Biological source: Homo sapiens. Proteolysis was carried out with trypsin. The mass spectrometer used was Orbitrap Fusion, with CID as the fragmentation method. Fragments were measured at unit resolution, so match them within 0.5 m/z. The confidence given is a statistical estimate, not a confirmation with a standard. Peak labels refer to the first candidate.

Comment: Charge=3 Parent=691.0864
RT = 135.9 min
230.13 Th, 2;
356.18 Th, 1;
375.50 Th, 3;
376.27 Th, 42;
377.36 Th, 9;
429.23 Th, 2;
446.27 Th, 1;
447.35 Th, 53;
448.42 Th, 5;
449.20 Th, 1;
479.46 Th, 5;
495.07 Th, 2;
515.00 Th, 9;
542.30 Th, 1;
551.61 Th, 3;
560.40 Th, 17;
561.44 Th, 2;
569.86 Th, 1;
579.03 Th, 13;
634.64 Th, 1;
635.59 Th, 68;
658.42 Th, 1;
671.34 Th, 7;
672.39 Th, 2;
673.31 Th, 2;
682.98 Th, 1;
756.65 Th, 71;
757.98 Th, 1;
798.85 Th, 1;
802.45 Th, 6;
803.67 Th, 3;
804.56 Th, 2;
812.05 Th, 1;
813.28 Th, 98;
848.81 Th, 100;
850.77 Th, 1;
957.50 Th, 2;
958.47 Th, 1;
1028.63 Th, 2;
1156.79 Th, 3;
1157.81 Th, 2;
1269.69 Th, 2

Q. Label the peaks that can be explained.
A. y1 +K(+229.16) at 376.27, y2 +A at 447.35, y3 +I at 560.40, y5 +LE at 802.45, b6 at 957.50, b6²⁺ at 479.46, b7 +A at 1028.63, b7²⁺ at 515.00, b8 +Q at 1156.79, b8²⁺ at 579.03, b9 +L at 1269.69, b9²⁺ at 635.59, b11²⁺ +LE at 756.65, b12²⁺ +I at 813.28, b13²⁺ +A at 848.81, y4-H2O at 671.34, y1 M+1 at 377.36, y2 M+1 at 448.42, y3 M+1 at 561.44, b6 M+1 at 958.47, b8 M+1 at 1157.81

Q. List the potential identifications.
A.
- (+229.16)-LTDLDK(+42.01)AQLLEIAK(+229.16) (prob. 0.98)

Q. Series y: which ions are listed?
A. y1, y2, y3 and y5.

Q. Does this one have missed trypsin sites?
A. No missed cleavages.

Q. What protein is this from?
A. Protein SON (SON, P18583), residues 2050 to 2063.

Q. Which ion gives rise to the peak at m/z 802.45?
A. Assignment for m/z 802.45: y5, i.e. the last 5 residues (LEIAK), charge 1+.